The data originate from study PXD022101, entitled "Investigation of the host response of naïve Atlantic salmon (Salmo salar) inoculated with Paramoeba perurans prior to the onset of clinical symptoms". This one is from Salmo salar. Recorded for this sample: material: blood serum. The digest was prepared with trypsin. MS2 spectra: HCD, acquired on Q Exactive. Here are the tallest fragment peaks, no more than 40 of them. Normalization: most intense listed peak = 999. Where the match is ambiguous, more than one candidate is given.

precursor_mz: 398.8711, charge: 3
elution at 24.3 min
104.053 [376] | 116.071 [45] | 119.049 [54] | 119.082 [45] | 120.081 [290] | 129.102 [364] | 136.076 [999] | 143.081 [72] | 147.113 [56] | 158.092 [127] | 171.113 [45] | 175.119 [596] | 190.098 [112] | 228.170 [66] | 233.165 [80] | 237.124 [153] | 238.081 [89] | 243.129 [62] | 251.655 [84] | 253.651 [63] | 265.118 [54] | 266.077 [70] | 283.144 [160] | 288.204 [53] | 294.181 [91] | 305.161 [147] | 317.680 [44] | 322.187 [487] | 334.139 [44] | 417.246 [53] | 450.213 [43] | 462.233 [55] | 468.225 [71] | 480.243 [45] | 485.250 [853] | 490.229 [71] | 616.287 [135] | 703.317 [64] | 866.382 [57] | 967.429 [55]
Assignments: [(175.119, "y1 +R"), (322.187, "y2 +F"), (485.250, "y3 +Y"), (243.129, "y3^2"), (616.287, "y4 +M"), (703.317, "y5 +S"), (866.382, "y6 +Y"), (967.429, "y7 +T"), (228.170, "b2 +VK"), (158.092, "y1-NH3"), (305.161, "y2-NH3"), (468.225, "y3-NH3"), (237.124, "int TY-CO"), (265.118, "int TY"), (480.243, "int KTYS"), (104.053, "immonium M"), (120.081, "immonium F"), (136.076, "immonium Y")]
Candidate sequences:
- VKTYSMYFR (prob. 98%)
Elemental formula: C56H83N13O14S; Monoisotopic mass: 1193.5903 Da; Error: +1.0 ppm; Share of listed intensity explained: 72%; Bonds covered: 7 of 8; Protein: EGF-like domain-containing protein (LOC106606371, A0A1S3S0Q1); Protein positions: 219-227; Protein's organism: Salmo salar; Stretches of unproven order: V1-K2